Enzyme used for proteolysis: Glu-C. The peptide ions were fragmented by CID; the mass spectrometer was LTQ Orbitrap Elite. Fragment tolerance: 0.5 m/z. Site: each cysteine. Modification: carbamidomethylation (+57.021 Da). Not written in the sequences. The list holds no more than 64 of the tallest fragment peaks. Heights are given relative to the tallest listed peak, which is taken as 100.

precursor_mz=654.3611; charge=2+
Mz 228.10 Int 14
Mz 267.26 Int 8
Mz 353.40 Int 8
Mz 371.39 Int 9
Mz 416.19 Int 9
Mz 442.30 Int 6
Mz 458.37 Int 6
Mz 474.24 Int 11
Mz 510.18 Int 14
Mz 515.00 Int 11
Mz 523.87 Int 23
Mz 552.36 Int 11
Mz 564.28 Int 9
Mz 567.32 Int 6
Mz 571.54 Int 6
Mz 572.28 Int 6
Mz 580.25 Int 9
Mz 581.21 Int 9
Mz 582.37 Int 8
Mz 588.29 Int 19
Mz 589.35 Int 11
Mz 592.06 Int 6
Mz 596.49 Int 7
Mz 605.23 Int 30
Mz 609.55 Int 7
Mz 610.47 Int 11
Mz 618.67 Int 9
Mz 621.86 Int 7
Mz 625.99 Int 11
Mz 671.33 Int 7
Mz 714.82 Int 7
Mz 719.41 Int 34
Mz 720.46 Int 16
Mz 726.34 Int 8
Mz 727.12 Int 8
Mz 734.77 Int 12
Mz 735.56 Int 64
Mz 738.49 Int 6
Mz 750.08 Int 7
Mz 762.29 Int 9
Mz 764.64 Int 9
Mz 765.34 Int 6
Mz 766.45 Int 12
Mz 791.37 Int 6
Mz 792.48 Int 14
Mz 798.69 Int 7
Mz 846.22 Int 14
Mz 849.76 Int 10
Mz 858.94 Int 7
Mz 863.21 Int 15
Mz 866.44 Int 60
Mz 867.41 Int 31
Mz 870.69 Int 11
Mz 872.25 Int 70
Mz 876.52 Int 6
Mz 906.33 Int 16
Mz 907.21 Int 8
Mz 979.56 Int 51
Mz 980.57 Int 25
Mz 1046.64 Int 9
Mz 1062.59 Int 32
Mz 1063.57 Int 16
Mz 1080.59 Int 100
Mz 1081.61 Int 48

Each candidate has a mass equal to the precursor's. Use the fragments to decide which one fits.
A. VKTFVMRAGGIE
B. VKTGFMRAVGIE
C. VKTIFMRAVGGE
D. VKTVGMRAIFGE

Answer: C (VKTIFMRAVGGE).

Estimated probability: 99%
Peak identities:
b2 228.10
b4 442.30
b9²⁺ 523.87
b10²⁺ 552.36
b5-H2O 571.54
y6 588.29
y11²⁺ 605.23
y7 719.41
b6 720.46
y8 866.44
y8+i 867.41
b7 876.52
y9 979.56
y9+i 980.57
b9 1046.64
y10 1080.59
y10+i 1081.61